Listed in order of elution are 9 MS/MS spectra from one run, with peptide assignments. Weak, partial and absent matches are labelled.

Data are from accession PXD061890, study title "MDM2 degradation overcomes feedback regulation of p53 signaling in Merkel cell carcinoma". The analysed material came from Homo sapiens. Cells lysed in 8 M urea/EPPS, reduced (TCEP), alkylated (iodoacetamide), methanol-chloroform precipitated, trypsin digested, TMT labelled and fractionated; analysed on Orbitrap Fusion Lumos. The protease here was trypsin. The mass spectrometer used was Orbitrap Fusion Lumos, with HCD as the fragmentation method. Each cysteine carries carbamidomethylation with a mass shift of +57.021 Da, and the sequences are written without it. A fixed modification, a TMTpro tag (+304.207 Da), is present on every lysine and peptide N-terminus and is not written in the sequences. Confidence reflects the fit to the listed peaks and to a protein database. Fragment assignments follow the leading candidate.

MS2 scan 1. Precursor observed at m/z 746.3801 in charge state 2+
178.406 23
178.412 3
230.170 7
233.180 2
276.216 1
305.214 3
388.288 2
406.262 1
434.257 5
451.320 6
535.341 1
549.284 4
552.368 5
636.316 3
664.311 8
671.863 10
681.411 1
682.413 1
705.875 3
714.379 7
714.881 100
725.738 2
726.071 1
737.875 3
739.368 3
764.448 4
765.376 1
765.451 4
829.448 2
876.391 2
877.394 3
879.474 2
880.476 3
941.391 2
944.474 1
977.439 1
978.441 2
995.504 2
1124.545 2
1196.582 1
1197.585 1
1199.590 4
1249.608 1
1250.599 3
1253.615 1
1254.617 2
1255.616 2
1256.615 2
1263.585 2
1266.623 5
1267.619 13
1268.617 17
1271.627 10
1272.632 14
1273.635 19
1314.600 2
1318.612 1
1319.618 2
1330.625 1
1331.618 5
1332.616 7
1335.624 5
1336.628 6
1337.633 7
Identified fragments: 451.320 y1, 552.368 y2, 681.411 y3, 434.257 b1, 549.284 b2, 664.311 b3, 535.341 y2-NH3, 764.448 y4-CH4SO, 879.474 y5-CH4SO, 876.391 b5-CH4SO, 977.439 b6-CH4SO, 406.262 a1, 636.316 a3, 714.379 precursor-CH4SO 2+, 305.214 whole tag
First choice: EDDM[Oxidation]ETK
P(correct): 0.90
Molecular formula: C49[13C]14H104N10[15N]4O24S
Calculated mass: 1490.7420 Da
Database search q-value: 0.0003

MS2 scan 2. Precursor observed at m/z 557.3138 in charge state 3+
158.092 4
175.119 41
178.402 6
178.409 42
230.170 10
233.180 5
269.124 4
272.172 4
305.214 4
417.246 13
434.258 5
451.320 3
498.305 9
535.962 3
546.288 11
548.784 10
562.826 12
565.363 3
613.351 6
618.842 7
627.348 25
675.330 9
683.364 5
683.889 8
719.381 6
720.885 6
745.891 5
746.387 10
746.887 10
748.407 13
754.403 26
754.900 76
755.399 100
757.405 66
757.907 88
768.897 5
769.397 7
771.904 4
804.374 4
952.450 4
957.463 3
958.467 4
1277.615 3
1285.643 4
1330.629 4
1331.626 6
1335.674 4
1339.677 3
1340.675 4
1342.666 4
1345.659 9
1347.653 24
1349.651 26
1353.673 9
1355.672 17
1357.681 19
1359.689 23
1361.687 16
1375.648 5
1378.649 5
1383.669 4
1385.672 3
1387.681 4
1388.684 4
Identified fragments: 175.119 y1, 546.288 y4, 675.330 y5, 804.374 y6, 618.842 y7 2+, 434.258 b1, 498.305 b3 2+, 562.826 b4 2+, 683.889 b6 2+, 748.407 b7 2+, 158.092 y1-NH3, 305.214 whole tag
First choice: EKEELEER
P(correct): 0.55
Other possibilities: EKEEELER, probability 0.35

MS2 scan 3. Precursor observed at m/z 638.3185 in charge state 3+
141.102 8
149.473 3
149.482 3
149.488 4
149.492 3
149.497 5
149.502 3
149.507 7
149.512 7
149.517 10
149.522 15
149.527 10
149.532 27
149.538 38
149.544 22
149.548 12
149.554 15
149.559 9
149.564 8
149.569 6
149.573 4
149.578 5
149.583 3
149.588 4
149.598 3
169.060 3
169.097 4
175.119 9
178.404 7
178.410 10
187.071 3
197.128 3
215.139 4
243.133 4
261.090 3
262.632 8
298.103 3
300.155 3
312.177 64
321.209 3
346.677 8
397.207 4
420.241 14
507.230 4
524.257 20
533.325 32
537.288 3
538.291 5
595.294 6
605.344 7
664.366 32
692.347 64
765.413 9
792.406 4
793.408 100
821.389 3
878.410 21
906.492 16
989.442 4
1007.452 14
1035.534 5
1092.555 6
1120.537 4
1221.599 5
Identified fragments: 175.119 y1, 312.177 y2, 524.257 y4, 262.632 y4 2+, 595.294 y5, 692.347 y6, 346.677 y6 2+, 821.389 y7, 878.410 y8, 1007.452 y9, 1120.537 y10, 420.241 b1, 533.325 b2, 664.366 b3, 793.408 b4, 906.492 b5, 1035.534 b6, 1092.555 b7, 1221.599 b8, 507.230 y4-NH3, 989.442 y9-H2O, 765.413 a4, 141.102 internal-PA-CO, 169.060 internal-EG-H2O, 169.097 internal-PA, 187.071 internal-EG, 215.139 internal-EI-CO, 243.133 internal-EI, 261.090 internal-ME, 300.155 internal-IEG
First choice: DIMEIEGEPAPDHR
P(correct): 0.99
Molecular formula: C75[13C]7H130N20[15N]2O28S
Calculated mass: 1911.9321 Da
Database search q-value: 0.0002

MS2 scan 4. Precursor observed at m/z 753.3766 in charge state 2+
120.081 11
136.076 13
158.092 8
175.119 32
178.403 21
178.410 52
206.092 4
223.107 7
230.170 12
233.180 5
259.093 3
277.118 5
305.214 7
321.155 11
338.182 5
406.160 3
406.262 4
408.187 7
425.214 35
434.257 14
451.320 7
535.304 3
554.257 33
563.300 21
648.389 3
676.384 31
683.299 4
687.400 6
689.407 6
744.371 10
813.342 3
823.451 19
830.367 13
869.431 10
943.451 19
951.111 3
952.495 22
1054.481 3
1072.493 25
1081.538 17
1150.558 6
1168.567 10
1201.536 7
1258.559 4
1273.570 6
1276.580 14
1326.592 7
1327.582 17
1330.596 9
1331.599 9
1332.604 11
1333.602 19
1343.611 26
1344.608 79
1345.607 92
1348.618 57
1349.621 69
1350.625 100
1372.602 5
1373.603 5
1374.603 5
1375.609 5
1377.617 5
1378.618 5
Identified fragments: 175.119 y1, 338.182 y2, 425.214 y3, 554.257 y4, 683.299 y5, 830.367 y6, 943.451 y7, 1072.493 y8, 434.257 b1, 563.300 b2, 676.384 b3, 823.451 b4, 952.495 b5, 1081.538 b6, 1168.567 b7, 158.092 y1-NH3, 321.155 y2-NH3, 408.187 y3-NH3, 813.342 y6-NH3, 1054.481 y8-H2O, 1150.558 b7-H2O, 406.262 a1, 535.304 a2, 648.389 a3, 744.371 precursor-H2O 2+, 406.160 internal-FEE, 120.081 Imm-F, 136.076 Imm-Y, 305.214 whole tag
First choice: EEIFEESYR
P(correct): 0.99
Molecular formula: C61[13C]7H101N13[15N]2O23
Calculated mass: 1504.7370 Da
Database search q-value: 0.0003

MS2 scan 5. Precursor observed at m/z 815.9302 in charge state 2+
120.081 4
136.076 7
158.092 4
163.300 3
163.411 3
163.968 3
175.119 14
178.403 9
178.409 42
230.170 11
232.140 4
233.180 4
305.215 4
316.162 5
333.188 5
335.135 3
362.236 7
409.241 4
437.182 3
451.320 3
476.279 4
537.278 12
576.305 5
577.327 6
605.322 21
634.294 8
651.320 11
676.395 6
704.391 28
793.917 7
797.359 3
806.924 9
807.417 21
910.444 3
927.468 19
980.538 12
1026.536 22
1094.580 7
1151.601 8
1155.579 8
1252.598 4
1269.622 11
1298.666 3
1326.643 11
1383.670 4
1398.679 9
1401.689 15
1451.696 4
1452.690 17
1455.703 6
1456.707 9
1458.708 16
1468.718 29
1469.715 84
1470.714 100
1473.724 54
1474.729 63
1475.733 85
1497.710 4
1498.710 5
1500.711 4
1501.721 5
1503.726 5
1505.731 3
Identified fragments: 175.119 y1, 232.140 y2, 333.188 y3, 537.278 y5, 651.320 y6, 927.468 y8, 1026.536 y9, 1155.579 y10, 1269.622 y11, 362.236 b1, 476.279 b2, 605.322 b3, 704.391 b4, 980.538 b6, 1094.580 b7, 1151.601 b8, 1298.666 b9, 158.092 y1-NH3, 316.162 y3-NH3, 634.294 y6-NH3, 797.359 y7-NH3, 910.444 y8-NH3, 1252.598 y11-NH3, 577.327 a3, 676.395 a4, 806.924 precursor-H2O 2+, 807.417 precursor-NH3 2+, 335.135 internal-YNG, 120.081 Imm-F, 136.076 Imm-Y, 305.215 whole tag
First choice: GNEVLYNGFTGR
P(correct): 0.99
Molecular formula: C66[13C]7H112N18[15N]2O22
Calculated mass: 1629.8436 Da
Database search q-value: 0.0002

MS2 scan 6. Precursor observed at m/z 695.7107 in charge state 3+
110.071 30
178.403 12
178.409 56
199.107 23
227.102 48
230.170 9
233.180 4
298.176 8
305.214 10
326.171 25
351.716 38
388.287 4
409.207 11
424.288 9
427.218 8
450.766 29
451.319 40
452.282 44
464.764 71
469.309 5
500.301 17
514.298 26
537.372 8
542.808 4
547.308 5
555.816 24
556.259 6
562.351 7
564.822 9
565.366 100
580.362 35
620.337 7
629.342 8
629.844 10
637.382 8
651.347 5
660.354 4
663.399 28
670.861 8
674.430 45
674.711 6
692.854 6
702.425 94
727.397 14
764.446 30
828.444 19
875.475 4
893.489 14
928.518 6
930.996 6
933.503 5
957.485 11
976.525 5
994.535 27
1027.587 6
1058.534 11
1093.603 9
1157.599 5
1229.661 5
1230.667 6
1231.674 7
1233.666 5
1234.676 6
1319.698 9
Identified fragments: 451.319 y1, 580.362 y2, 727.397 y3, 828.444 y4, 957.485 y5, 1058.534 y6, 1157.599 y7, 452.282 b1, 565.366 b2, 702.425 b3, 351.716 b3 2+, 928.518 b5, 464.764 b5 2+, 1027.587 b6, 514.298 b6 2+, 564.822 b7 2+, 629.342 b8 2+, 562.351 y2-H2O, 663.399 y3-CH4SO, 764.446 y4-CH4SO, 893.489 y5-CH4SO, 994.535 y6-CH4SO, 1093.603 y7-CH4SO, 1319.698 y9-CH4SO, 555.816 b7-H2O 2+, 620.337 b8-H2O 2+, 670.861 b9-H2O 2+, 424.288 a1, 537.372 a2, 674.430 a3, 199.107 internal-PE-CO, 227.102 internal-PE, 326.171 internal-PEV, 427.218 internal-PEVT, 556.259 internal-PEVTE, 110.071 Imm-H, 305.214 whole tag, 629.844 b8 2+ 13C
First choice: FLHPEVTETM[Oxidation]EK
P(correct): 0.99
Molecular formula: C81[13C]14H151N17[15N]4O28S
Calculated mass: 2084.1109 Da
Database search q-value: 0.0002

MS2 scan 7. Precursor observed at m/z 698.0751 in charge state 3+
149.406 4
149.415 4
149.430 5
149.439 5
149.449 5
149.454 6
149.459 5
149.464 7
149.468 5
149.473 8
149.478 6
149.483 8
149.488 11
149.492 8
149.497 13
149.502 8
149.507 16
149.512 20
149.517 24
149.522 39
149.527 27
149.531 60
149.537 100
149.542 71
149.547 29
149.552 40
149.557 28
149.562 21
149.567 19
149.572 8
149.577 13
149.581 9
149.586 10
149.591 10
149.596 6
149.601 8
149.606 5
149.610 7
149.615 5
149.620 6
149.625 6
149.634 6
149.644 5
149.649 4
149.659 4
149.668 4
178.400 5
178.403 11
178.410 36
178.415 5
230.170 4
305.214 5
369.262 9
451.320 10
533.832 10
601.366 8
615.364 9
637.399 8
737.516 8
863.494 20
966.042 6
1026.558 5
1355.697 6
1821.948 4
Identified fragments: 451.320 y1, 637.399 y2, 863.494 y4, 1026.558 y5, 1355.697 y8, 737.516 b1, 369.262 b1 2+, 533.832 b4 2+, 615.364 b5 2+, 305.214 whole tag
First choice: KPTMYPEWK
P(correct): 0.90
Molecular formula: C80[13C]21H157N15[15N]6O23S
Calculated mass: 2091.2009 Da
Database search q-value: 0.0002

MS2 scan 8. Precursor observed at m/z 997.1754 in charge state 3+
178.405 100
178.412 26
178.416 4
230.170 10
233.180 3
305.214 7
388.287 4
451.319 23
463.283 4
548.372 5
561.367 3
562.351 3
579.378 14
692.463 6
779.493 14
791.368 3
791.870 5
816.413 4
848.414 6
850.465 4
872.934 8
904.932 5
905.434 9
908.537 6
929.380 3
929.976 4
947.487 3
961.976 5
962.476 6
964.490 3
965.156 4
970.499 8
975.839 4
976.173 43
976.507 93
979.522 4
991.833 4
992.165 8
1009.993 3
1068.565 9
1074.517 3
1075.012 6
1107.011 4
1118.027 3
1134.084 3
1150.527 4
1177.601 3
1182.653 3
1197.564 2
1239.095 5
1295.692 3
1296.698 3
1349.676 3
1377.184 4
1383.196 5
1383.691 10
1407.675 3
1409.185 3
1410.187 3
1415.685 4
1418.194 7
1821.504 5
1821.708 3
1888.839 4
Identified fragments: 451.319 y1, 579.378 y2, 692.463 y3, 779.493 y4, 908.537 y5, 1068.565 y6, 1295.692 y8, 791.368 b12 2+, 904.932 b14 2+, 561.367 y2-H2O, 562.351 y2-NH3, 1197.564 b19-NH3 2+, 463.283 a2, 975.839 precursor-CH4SO 3+, 305.214 whole tag, 791.870 b12 2+ 13C, 905.434 b14 2+ 13C, 1296.698 y8 13C
First choice: GEM[Oxidation]SRPGEVCSALNLCESLQK
P(correct): 0.90
Molecular formula: C111[13C]14H211N31[15N]4O42S3
Calculated mass: 2988.4964 Da
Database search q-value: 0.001

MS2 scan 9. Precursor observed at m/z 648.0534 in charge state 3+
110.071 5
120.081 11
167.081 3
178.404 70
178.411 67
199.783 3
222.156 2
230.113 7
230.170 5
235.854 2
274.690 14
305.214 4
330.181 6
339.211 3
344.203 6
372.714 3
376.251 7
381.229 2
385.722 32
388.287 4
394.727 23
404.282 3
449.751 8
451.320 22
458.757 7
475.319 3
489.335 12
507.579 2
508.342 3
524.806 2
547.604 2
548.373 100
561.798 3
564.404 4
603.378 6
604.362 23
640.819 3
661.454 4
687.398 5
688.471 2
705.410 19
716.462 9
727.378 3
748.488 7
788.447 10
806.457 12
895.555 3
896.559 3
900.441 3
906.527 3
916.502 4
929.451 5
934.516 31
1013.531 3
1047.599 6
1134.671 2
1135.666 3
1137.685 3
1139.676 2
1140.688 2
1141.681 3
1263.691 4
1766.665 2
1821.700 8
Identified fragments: 451.320 y1, 548.373 y2, 274.690 y2 2+, 661.454 y3, 748.488 y4, 895.555 y5, 376.251 b1, 489.335 b2, 604.362 b3, 705.410 b4, 806.457 b5, 934.516 b6, 1047.599 b7, 687.398 b4-H2O, 788.447 b5-H2O, 916.502 b6-H2O, 1263.691 b9-H2O, 906.527 a6, 230.113 internal-TQ, 120.081 Imm-F, 305.214 whole tag, 896.559 y5 13C
First choice: AIDTTQLFSLPK
P(correct): 0.99
Molecular formula: C77[13C]14H150N16[15N]4O25
Calculated mass: 1941.1432 Da
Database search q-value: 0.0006